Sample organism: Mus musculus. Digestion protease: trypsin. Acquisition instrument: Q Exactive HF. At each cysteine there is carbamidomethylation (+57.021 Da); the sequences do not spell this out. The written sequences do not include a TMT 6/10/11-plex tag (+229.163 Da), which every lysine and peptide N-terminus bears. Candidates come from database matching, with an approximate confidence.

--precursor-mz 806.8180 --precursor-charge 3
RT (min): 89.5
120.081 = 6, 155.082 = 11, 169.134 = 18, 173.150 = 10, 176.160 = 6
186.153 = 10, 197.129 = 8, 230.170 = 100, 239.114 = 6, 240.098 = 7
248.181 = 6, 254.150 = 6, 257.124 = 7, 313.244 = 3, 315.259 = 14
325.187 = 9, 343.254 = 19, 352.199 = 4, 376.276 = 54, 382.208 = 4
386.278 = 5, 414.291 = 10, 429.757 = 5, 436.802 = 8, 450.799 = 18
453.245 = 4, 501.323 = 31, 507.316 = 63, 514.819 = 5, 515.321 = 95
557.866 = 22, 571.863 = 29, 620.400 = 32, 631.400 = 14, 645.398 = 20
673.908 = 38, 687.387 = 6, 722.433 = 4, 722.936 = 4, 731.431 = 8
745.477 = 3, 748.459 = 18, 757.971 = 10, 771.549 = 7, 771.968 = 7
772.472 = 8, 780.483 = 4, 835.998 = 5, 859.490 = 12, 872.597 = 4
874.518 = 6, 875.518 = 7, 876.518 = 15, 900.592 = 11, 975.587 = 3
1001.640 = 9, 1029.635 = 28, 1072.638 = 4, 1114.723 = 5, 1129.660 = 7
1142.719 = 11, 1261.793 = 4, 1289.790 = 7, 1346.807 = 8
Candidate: IAKEEIFGPVQQIMK
Certainty: 99%
PTMs: only the fixed ones; Chemical formula: C103[13C]12H191N22[15N]3O28S; Theoretical neutral mass: 2417.4325 Da; Mass error: -0.1 ppm; Share of listed intensity explained: 82%; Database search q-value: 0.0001; Order not fixed by the main ion series: none
Assignments:
120.081 = 6 "imm(F)", 155.082 = 11 "internal GP", 169.134 = 18 "internal PV-CO", 173.150 = 10 "none", 176.160 = 6 "none"
186.153 = 10 "none", 197.129 = 8 "internal PV", 230.170 = 100 "cleaved tag", 239.114 = 6 "none", 240.098 = 7 "none"
248.181 = 6 "none", 254.150 = 6 "internal GPV", 257.124 = 7 "internal QQ", 313.244 = 3 "none", 315.259 = 14 "a1"
325.187 = 9 "internal PVQ", 343.254 = 19 "b1", 352.199 = 4 "none", 376.276 = 54 "y1", 382.208 = 4 "internal GPVQ"
386.278 = 5 "b3^2+", 414.291 = 10 "b2", 429.757 = 5 "none", 436.802 = 8 "none", 450.799 = 18 "b4^2+"
453.245 = 4 "internal PVQQ", 501.323 = 31 "none", 507.316 = 63 "y2", 514.819 = 5 "none", 515.321 = 95 "b5^2+"
557.866 = 22 "none", 571.863 = 29 "b6^2+", 620.400 = 32 "y3", 631.400 = 14 "none", 645.398 = 20 "b7^2+"
673.908 = 38 "b8^2+", 687.387 = 6 "internal AKEE", 722.433 = 4 "b9^2+", 722.936 = 4 "b9^2+ isotope", 731.431 = 8 "y4-NH3"
745.477 = 3 "none", 748.459 = 18 "y4", 757.971 = 10 "none", 771.549 = 7 "b3", 771.968 = 7 "b10^2+"
772.472 = 8 "b10^2+ isotope", 780.483 = 4 "none", 835.998 = 5 "b11^2+", 859.490 = 12 "y5-NH3", 872.597 = 4 "a4"
874.518 = 6 "none", 875.518 = 7 "none", 876.518 = 15 "y5", 900.592 = 11 "b4", 975.587 = 3 "y6"
1001.640 = 9 "a5", 1029.635 = 28 "b5", 1072.638 = 4 "y7", 1114.723 = 5 "a6", 1129.660 = 7 "y8"
1142.719 = 11 "b6", 1261.793 = 4 "a7", 1289.790 = 7 "b7", 1346.807 = 8 "b8"